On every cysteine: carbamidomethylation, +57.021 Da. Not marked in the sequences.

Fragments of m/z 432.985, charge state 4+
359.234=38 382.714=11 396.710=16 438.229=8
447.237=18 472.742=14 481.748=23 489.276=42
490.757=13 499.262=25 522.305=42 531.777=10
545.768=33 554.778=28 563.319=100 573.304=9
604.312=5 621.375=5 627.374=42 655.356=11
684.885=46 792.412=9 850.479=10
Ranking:
1. IRVN(deam)GGGHTSQVYAIR, 80%
Measured neutral mass: 1727.911 Da
Matched peaks: {"522.305": "y4", "621.375": "y5", "655.356": "b7", "792.412": "b8", "396.710": "b8^2", "447.237": "b9^2", "490.757": "b10^2", "554.778": "b11^2", "604.312": "b12^2", "438.229": "b9-H2O^2", "481.748": "b10-H2O^2", "545.768": "b11-H2O^2"}

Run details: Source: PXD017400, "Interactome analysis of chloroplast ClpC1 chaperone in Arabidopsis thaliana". Derived from Arabidopsis thaliana. Recorded for this sample: material: rosette leaf, StrepTactin affinity eluate. Digestion of the proteins employed trypsin. The measurements were made on Q Exactive.